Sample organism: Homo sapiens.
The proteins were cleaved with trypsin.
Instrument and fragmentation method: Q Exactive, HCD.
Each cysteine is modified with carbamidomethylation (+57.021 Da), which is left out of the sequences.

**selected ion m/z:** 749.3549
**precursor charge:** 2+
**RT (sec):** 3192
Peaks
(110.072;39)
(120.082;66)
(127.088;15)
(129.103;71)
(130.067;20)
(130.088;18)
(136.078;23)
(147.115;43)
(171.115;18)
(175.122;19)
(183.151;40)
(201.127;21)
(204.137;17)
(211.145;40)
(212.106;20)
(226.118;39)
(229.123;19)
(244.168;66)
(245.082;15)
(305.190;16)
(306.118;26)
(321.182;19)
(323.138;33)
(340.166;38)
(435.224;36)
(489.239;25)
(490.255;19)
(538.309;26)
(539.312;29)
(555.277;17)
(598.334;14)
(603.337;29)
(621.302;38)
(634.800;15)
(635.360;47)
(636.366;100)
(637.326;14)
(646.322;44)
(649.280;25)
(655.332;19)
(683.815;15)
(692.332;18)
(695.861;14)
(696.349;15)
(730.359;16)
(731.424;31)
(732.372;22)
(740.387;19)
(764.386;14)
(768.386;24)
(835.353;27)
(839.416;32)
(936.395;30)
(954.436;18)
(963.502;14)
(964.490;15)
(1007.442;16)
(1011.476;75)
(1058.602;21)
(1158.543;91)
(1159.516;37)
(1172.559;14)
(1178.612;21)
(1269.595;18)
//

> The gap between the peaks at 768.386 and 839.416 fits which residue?
Spacing 71.030 -> alanine (A), residue mass 71.037.

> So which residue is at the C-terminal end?
Lysine, K.

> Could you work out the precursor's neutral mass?
1496.695 Da, calculated as (m/z − 1.00728) × 2.

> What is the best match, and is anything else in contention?
* NPQFGDAFWNSSK (0.99)

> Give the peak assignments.
y(1): 147.115
y(3): 321.182
y(4): 435.224
y(5): 621.302
y(6): 768.386
y(7): 839.416
y(8): 954.436
y(9): 1011.476
y(10): 1158.543
y(12)++: 692.332
b(2): 212.106
b(3): 340.166
y(1)-H2O: 129.103
y(1)-NH3: 130.088
y(11)-NH3: 1269.595
y(11)-H2O++: 634.800
y(12)-NH3++: 683.815
b(3)-NH3: 323.138
b(10)-H2O: 1159.516
F immonium: 120.082